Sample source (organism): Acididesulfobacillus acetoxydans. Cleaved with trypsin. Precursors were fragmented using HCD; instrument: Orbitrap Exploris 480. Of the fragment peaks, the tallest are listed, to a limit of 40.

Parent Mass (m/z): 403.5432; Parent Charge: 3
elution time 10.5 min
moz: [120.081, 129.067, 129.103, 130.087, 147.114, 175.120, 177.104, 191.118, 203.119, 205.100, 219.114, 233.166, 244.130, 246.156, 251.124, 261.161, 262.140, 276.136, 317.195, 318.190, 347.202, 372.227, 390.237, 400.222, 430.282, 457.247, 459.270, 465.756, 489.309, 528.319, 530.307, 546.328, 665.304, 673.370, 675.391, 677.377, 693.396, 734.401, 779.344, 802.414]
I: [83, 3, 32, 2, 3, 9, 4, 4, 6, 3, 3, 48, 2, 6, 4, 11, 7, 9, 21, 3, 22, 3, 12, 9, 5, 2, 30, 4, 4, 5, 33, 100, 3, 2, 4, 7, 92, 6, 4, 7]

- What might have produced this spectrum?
  FMKEENIAAR (prob. 99%)

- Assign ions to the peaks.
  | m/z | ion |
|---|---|
| 120.081 | F immonium |
| 175.120 | y(1) |
| 246.156 | y(2) |
| 251.124 | a(2) |
| 317.195 | y(3) |
| 430.282 | y(4) |
| 457.247 | y(8)-NH3^2 |
| 465.756 | y(8)^2 |
| 665.304 | b(5) |
| 673.370 | y(6) |
| 779.344 | b(6) |
| 802.414 | y(7) |
Probably co-isolated: IFGVKDK/2 at m/z 403.74, with y(1) 147.114, b(2) 261.161, y(2) 262.140, y(3) 390.237, y(4) 489.309, y(5) 546.328, y(6) 693.396